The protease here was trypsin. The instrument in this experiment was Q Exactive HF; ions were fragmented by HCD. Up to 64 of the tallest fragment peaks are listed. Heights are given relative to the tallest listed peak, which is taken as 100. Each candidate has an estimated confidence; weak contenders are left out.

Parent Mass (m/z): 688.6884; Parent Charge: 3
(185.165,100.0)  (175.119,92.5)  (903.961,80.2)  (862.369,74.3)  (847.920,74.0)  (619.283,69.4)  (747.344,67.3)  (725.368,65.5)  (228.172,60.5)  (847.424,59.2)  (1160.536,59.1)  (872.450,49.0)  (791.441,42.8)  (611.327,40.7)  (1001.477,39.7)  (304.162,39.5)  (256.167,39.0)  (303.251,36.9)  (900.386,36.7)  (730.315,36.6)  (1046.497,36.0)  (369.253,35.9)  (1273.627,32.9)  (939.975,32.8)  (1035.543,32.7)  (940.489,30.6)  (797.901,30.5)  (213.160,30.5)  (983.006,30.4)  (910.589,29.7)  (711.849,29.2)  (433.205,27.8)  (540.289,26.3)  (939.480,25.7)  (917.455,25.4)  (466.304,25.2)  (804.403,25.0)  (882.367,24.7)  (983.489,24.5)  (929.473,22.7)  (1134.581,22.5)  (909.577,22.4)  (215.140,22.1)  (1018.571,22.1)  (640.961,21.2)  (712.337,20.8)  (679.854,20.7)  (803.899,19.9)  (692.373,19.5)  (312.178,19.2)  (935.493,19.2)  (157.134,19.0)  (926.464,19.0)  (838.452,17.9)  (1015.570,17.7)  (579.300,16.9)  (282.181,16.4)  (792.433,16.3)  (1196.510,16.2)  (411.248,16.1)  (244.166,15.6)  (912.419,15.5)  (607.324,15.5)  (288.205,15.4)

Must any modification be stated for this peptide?
Yes. On the peptide: propionylation on K6 and propionylation on K9.

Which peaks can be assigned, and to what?
175.119: y1 +R
304.162: y2 +E
433.205: y3 +E
619.283: y4 +W
747.344: y5 +Q
862.369: y6 +D
1046.497: y7 +K(prop)
1160.536: y8 +N
1273.627: y9 +L
797.901: y11^2 +HK(prop)
926.464: y13^2 +EQ
983.006: y14^2 +L
213.160: b2 +VL
607.324: b5 +EQH
791.441: b6 +K(prop)
1018.571: b8 +LN
730.315: y5-NH3
917.455: y13-H2O^2
872.450: b13-NH3^2
185.165: a2

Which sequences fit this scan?
VLEQHK(prop)LNK(prop)DQWEER
Reliability: good

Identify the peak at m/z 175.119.
m/z 175.119 corresponds to y1, i.e. the last residue (R), charge 1+.